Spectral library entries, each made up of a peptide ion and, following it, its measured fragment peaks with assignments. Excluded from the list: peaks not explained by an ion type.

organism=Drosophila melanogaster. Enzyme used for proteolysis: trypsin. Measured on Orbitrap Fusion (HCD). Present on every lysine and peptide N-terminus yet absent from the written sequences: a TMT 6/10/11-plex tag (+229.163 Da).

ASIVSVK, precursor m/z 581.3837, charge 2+
173.129 2 internal-SI-CO
201.124 3 internal-SI
230.170 100 tag ion
273.213 27 a1
301.208 39 b1
360.245 10 a2
370.229 4 b2-H2O
376.276 59 y1
388.240 53 b2
473.329 24 a3
475.345 23 y2
483.314 7 b3-H2O
501.324 56 b3
544.367 2 y3-H2O
562.378 66 y3
572.380 8 precursor-H2O^2
572.399 5 a4
600.393 51 b4
659.431 3 a5
661.446 46 y4
669.415 11 b5-H2O
687.426 37 b5
758.499 5 a6
768.484 12 b6-H2O
774.531 13 y5
786.495 14 b6
861.563 28 y6
Probability correct: 99%

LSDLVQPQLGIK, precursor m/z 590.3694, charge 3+
198.124 9 internal-QP-CO
226.118 40 internal-QP
230.170 19 tag ion
315.259 3 a1
339.202 6 internal-PQL
343.254 8 b1
376.275 52 y1
396.224 4 internal-PQLG
430.286 4 b2
434.278 5 y6-NH3^2
442.791 7 y6^2
489.359 20 y2
545.313 82 b3
546.381 83 y3
630.402 6 a4
658.397 100 b4
659.465 54 y4
729.470 11 a5
757.465 66 b5
770.496 11 y5-NH3
787.523 8 y5
857.529 10 a6
884.576 35 y6
885.524 50 b6
Probability correct: 99%

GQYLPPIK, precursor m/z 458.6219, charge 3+
136.075 37 imm. Y
183.149 10 internal-LP-CO
195.112 2 internal-PP
211.143 3 internal-LP
230.169 19 tag ion
259.196 1 a1
287.191 13 b1
293.709 20 y3^2
342.235 18 y4^2
376.274 56 y1
387.254 21 a2
415.249 100 b2
489.358 30 y2
550.317 61 a3
578.312 99 b3
586.411 78 y3
663.401 15 a4
683.463 38 y4
691.395 20 b4
Probability correct: 99%

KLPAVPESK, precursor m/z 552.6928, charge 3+
169.097 4 internal-PA
199.108 6 internal-PE-CO
227.103 6 internal-PE
230.170 20 tag ion
294.218 16 b1^2
345.205 21 y4^2
350.759 28 b2^2
376.276 8 y1
399.286 9 b3^2
434.804 97 b4^2
463.308 36 y2
484.339 41 b5^2
574.340 3 y3-H2O
587.429 15 b1
592.351 21 y3
597.387 3 b7^2
672.518 3 a2
689.404 100 y4
700.513 12 b2
788.473 7 y5
840.609 5 a4
859.510 3 y6
868.604 15 b4
939.677 6 a5
956.563 11 y7
967.672 10 b5
Probability correct: 99%

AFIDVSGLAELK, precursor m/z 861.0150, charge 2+
120.081 12 imm. F
230.170 100 tag ion
273.212 14 a1
301.207 22 b1
376.275 49 y1
420.280 7 a2
448.275 24 b2
489.359 22 y2
561.358 10 b3
618.403 8 y3
676.386 49 b4
689.438 14 y4
775.453 10 b5
919.507 10 b7
946.576 16 y7
1032.591 10 b8
1045.645 14 y8
1103.625 8 b9
1160.670 10 y9
1232.668 9 b10
1420.820 5 y11
Probability correct: 99%